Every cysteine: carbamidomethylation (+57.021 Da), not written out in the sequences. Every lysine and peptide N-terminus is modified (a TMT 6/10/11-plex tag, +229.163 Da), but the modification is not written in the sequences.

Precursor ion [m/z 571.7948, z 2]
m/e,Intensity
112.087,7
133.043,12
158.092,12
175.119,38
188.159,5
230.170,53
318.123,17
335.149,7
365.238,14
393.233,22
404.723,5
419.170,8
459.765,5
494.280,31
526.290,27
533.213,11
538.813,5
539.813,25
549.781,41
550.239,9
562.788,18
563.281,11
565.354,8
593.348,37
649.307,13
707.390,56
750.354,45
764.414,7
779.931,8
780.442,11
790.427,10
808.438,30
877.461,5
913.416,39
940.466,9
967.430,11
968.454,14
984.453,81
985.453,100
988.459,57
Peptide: YGVASTCR
Confidence: 0.90
Monoisotopic mass: 1141.5753 Da | Error: -0.2 ppm | Matched intensity: 40% | Bond coverage: 4 of 7 | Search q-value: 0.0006 | Protein: Centromere protein B (CENPB, A0ABI8AK14) | Location: 59-66 | Precursor neutral mass: 1141.575 Da
Fragment assignments:
m/z 112.087: imm(R-NH3)
m/z 133.043: imm(C(cam))
m/z 158.092: y1-NH3
m/z 175.119: y1
m/z 230.170: tag ion
m/z 318.123: y2-NH3
m/z 335.149: y2
m/z 365.238: a1
m/z 393.233: b1
m/z 419.170: y3-NH3
m/z 562.788: prec-H2O++
m/z 563.281: prec-NH3++
m/z 707.390: b5
m/z 750.354: y7
m/z 780.442: a6
m/z 790.427: b6-H2O
m/z 808.438: b6

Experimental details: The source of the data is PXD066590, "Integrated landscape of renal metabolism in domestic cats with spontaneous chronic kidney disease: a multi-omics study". The biological source of the sample is Felis catus. Recorded for this sample: material: kidney cortex. The sample was digested using trypsin. Instrument for these spectra: Orbitrap Fusion Lumos.